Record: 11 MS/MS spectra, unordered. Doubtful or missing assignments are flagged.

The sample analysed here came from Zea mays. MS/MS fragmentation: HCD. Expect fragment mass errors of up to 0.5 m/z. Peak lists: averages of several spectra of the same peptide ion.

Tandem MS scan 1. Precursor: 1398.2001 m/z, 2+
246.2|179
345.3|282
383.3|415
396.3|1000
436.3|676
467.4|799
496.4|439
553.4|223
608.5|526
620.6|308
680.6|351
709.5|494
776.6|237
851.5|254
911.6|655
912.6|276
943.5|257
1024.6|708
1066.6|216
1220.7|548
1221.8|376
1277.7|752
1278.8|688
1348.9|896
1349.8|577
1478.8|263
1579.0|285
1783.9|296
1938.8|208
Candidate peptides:
1. IPNAVLGQGYGM[Oxidation]TEAGPVLAMC[Carbamidomethyl]LAFAK - 90%
Formula: C124H199N31O36S3
Fragment ions:
b4+: 396.3
y13+: 1348.9
a5+: 467.4
y12+: 1277.7
y9+: 1024.6
y12+ 13C: 1278.8
y4+: 436.3
y8+: 911.6
y13+ 13C: 1349.8
y11+: 1220.7
b6+: 608.5
y6+: 709.5
y11+ 13C: 1221.8
y15+: 1579.0
y8+ 13C: 912.6
b8-NH3+: 776.6

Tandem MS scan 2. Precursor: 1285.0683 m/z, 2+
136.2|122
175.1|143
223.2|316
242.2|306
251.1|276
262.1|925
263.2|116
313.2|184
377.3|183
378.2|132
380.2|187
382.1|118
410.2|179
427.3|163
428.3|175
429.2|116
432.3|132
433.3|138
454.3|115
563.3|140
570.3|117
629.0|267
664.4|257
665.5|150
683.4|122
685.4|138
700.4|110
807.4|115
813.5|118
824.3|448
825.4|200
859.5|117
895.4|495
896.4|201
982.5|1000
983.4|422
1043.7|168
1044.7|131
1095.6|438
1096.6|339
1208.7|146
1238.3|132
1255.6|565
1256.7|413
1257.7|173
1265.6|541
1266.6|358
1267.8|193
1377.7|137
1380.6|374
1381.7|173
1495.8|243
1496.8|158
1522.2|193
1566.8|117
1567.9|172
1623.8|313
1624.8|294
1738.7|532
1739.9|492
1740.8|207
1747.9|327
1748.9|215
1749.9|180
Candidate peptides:
1. IQASGTC[Carbamidomethyl]IN[Deamidated]GADDGLLSAC[Carbamidomethyl]TWDSR - 99%
Formula: C104H165N31O41S2
Fragment ions:
y8+: 982.5
y2+: 262.1
y11+: 1265.6
y16+: 1738.7
y7+: 895.4
y16+ 13C: 1739.9
y6+: 824.3
y9+: 1095.6
y8+ 13C: 983.4
y12+: 1380.6
y11+ 13C: 1266.6
y9+ 13C: 1096.6
y15+: 1623.8
b2+: 242.2
y15+ 13C: 1624.8
y5+: 664.4
y13+: 1495.8
y7+ 13C: 896.4
y6+ 13C: 825.4
b3+: 313.2
y3+: 377.3
y12+ 13C: 1381.7
y13+ 13C: 1496.8
y10+: 1208.7
y1+: 175.1
y4+: 563.3
b4-H2O+: 382.1
b8-H2O+: 813.5
y14+: 1566.8
y6-NH3+: 807.4
b7-H2O+: 700.4

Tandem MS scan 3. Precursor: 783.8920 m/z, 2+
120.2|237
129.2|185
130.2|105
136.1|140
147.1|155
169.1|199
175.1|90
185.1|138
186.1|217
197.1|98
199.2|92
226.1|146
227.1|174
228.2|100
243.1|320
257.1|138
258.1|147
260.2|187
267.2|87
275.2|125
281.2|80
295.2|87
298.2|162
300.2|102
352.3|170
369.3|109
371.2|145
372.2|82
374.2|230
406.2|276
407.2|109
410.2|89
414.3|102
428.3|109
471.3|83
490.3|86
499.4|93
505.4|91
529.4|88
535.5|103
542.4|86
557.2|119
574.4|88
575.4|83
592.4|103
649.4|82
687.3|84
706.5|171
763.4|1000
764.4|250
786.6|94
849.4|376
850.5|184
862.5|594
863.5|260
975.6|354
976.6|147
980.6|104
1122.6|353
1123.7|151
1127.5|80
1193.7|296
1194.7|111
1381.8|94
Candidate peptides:
1. GQGMAFLVGGGSVMQK - 99%
Formula: C67H111N19O20S2
Fragment ions:
y8+: 763.4
y9+: 862.5
y10+: 975.6
y11+: 1122.6
b3+: 243.1
y12+: 1193.7
y3+: 406.2
y9+ 13C: 863.5
y8+ 13C: 764.4
immonium F: 120.2
b4+: 374.2
b2+: 186.1
b2-NH3+: 169.1
y7+: 706.5
y1+: 147.1
y11+ 13C: 1123.7
y2-NH3+: 258.1
y10+ 13C: 976.6
b3-NH3+: 226.1
y2-H2O+: 257.1
y2+: 275.2
y12+ 13C: 1194.7
y5+ or b6+: 592.4
y14+: 1381.8
y4+: 505.4
y5-H2O+ or b6-H2O+: 574.4
b7-H2O+: 687.3
y6+: 649.4

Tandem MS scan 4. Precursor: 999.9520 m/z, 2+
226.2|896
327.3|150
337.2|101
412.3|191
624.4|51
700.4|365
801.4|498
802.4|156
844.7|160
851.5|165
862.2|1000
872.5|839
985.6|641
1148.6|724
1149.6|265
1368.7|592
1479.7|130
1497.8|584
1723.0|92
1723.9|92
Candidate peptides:
1. FEPQEGYYLATSSYDTK - 99%
Formula: C91H127N19O32
Fragment ions:
y15++: 862.2
y8+: 872.5
y10+: 1148.6
y9+: 985.6
y12+: 1368.7
y13+: 1497.8
y7+: 801.4
y6+: 700.4
y10+ 13C: 1149.6
b7+: 851.5
y7+ 13C: 802.4
y13-H2O+: 1479.7
y15+: 1723.0
y15+ 13C: 1723.9

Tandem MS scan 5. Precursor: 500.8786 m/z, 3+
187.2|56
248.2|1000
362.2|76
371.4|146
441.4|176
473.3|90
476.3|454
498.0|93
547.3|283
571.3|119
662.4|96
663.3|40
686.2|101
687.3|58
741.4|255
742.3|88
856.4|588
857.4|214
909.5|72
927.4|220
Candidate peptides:
1. GLRDDS[Phospho]DDAIDTK - 90%
Formula: C56H94N17O29P
Fragment ions:
y2+: 248.2
b8-H3PO4+: 856.4
y4+: 476.3
y5+: 547.3
b7-H3PO4+: 741.4
b9-H3PO4+ or y8-NH3+: 927.4
b8-H3PO4+ 13C: 857.4
b7-H3PO4++: 371.4
y6+: 662.4
b7-H3PO4+ 13C: 742.3
y6+ 13C: 663.3

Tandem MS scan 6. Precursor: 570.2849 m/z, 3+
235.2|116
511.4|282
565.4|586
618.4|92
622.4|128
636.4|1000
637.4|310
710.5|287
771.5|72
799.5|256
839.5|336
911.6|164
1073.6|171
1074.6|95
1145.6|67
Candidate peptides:
1. HGAEAVAYAEAQHGIGK - 90%
Formula: C74H113N23O24
Fragment ions:
b7+: 636.4
b6+: 565.4
y8+: 839.5
b7+ 13C: 637.4
y7+: 710.5
y5+: 511.4
b8+: 799.5
y10+: 1073.6
y12++ or y6-NH3+: 622.4
y10+ 13C: 1074.6
b7-H2O+: 618.4
a8+: 771.5

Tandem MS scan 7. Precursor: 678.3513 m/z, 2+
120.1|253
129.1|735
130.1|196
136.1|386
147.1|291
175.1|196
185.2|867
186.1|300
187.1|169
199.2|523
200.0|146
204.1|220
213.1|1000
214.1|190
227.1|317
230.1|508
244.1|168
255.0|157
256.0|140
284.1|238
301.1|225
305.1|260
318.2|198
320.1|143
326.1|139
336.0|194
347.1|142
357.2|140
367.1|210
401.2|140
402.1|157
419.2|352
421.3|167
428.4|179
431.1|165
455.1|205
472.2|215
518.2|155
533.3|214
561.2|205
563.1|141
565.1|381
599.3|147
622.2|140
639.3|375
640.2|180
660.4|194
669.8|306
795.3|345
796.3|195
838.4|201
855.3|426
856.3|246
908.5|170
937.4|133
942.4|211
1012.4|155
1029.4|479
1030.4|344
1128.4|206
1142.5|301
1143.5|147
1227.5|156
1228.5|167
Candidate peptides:
1. KGDFIYNVNTGK - 99%
Formula: C61H94N16O19
Fragment ions:
y1-H2O+: 129.1
immonium Y: 136.1
y4+: 419.2
y7+: 795.3
y1+: 147.1
y3+: 305.1
immonium F: 120.1
b3-NH3+: 284.1
b3+: 301.1
y2+: 204.1
a5+: 533.3
b5+: 561.2
b7+: 838.4
y7+ 13C: 796.3
y8+: 908.5
b4-NH3+: 431.1
y11+: 1227.5
y5+: 518.2
y4-H2O+: 401.2
b8+: 937.4

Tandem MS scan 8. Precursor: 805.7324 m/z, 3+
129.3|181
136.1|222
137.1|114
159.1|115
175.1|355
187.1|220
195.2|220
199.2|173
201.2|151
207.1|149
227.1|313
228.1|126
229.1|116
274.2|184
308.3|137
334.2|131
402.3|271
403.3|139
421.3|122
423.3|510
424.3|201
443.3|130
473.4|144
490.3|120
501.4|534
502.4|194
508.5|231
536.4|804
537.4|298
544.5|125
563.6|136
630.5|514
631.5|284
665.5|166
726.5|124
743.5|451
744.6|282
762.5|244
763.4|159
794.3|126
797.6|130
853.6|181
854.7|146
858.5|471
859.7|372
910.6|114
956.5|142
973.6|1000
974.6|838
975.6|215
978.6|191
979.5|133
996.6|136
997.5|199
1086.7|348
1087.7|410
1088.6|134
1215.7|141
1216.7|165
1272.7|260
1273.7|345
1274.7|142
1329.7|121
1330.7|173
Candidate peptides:
1. GHLDIPEFSFGEIDDLEVQVR - 99%
Formula: C108H163N27O36
Fragment ions:
y8+: 973.6
b5+: 536.4
y4+: 501.4
y5+: 630.5
b4+: 423.3
y7+: 858.5
y6+: 743.5
y1+: 175.1
y9+: 1086.7
b5+ 13C: 537.4
y6+ 13C: 744.6
y3+: 402.3
y11+: 1272.7
b7+: 762.5
b2+: 195.2
b4+ 13C: 424.3
y4+ 13C: 502.4
b9-H2O+: 978.6
y2+: 274.2
b12++: 665.5
y8-NH3+: 956.5
y10+: 1215.7
b3+: 308.3
b10-H2O++: 563.6
b9+: 996.6
b9-H2O+ 13C: 979.5
y6-NH3+: 726.5
b12+: 1329.7

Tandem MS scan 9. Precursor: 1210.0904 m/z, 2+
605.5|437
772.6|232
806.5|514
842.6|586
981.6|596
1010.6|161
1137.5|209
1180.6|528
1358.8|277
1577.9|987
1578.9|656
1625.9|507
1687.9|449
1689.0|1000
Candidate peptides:
1. IHTTSQSSPTQAYTQAINDLDK - 60%
Fragment ions:
y14+: 1577.9
y14+ 13C: 1578.9
b8+: 842.6
y10+: 1180.6
b21++: 1137.5

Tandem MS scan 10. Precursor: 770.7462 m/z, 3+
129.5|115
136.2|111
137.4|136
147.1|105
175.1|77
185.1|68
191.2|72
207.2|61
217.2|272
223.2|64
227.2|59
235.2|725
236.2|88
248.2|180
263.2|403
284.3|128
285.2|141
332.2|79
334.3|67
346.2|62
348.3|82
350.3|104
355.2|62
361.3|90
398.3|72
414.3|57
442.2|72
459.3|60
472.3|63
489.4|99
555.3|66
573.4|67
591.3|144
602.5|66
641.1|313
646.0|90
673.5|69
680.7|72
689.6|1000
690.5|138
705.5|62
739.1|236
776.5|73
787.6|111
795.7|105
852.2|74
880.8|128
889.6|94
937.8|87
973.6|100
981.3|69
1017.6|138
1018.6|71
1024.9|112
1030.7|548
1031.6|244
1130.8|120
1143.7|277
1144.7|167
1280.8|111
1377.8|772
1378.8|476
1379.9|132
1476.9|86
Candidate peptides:
1. FDSSNGLIVPHIGWNALQITK - 99%
Formula: C106H164N28O30
Fragment ions:
y12++: 689.6
y12+: 1377.8
a2+: 235.2
y9+: 1030.7
y12+ 13C: 1378.8
b2+: 263.2
y11++ or b12++: 641.1
y10+: 1143.7
y9+ 13C: 1031.6
y13++: 739.1
y2+: 248.2
y10+ 13C: 1144.7
b6-NH3+: 591.3
y16++: 880.8
y19++: 1024.9
y7+: 787.6
y11+ or b12+: 1280.8
y1+: 147.1
y14++: 795.7
b3+: 350.3
y8+: 973.6
y4+: 489.4
y3+: 361.3
y17++: 937.8
y13+: 1476.9
b3-H2O+: 332.2
y15++: 852.2
y6+: 673.5
y18++: 981.3
y5+: 602.5
y4-NH3+: 472.3

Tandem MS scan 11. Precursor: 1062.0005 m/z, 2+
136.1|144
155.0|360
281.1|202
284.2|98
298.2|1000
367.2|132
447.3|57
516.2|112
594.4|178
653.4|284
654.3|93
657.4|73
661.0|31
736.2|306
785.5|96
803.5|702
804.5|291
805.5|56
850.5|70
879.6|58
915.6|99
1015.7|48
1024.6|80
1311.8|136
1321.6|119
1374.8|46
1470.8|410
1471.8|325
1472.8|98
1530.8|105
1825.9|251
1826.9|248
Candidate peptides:
1. HC[Carbamidomethyl]PEEPPTC[Carbamidomethyl]LVPLPEGYK - 90%
Formula: C94H143N23O29S2
Fragment ions:
b2+: 298.2
y7+: 803.5
y13+: 1470.8
y13+ 13C: 1471.8
y13++: 736.2
y7+ 13C: 804.5
b5+: 653.4
y16+: 1825.9
y16+ 13C: 1826.9
b2-NH3+: 281.1
immonium Y: 136.1
y3+ or a3+: 367.2
b13+: 1530.8
y7-H2O+: 785.5
b5+ 13C: 654.3
y9+: 1015.7
b11++: 661.0